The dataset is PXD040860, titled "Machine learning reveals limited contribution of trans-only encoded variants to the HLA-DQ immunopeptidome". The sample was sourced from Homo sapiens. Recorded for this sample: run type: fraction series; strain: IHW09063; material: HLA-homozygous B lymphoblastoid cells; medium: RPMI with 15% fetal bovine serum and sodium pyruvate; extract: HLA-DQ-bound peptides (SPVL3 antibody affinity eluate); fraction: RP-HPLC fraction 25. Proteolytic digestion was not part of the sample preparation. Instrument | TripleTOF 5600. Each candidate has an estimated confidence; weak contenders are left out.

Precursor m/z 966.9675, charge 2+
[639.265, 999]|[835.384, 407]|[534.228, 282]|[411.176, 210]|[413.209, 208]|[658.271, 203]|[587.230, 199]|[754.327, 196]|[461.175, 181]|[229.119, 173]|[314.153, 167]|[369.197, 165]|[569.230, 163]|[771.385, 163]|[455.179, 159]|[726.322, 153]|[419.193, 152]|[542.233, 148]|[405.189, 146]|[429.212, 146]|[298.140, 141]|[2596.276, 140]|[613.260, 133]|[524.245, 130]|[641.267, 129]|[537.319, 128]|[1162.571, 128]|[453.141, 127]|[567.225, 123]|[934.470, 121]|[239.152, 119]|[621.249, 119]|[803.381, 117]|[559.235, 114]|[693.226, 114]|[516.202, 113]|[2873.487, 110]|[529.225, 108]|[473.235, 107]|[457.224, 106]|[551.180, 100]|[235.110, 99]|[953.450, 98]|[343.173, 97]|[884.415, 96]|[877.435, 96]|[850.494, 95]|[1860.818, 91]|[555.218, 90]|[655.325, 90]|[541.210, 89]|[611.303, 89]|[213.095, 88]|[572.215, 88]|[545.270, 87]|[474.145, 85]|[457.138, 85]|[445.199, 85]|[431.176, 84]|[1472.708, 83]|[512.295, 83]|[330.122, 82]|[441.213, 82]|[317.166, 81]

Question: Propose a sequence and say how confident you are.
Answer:
#1 EDDNIAIIDVPVPSFSDS (confident)

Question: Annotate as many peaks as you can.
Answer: 455.179 = y4; 639.265 = y6; 835.384 = y8; 934.470 = y9; 1162.571 = y11; 474.145 = b4; 587.230 = b5; 658.271 = b6; 621.249 = y6-H2O; 569.230 = b5-H2O; 754.327 = b7-NH3; 559.235 = a5; 419.193 = internal PSFS; 534.228 = internal PSFSD

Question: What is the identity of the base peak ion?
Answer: The signal at m/z 639.265 corresponds to y6, namely the last 6 residues (PSFSDS), charge 1+.

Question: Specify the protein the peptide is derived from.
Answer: Integral membrane protein 2A (ITM2A, O43736), residues 119 to 136.

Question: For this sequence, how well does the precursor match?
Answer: Expected m/z 966.9573; deviation +10.6 ppm.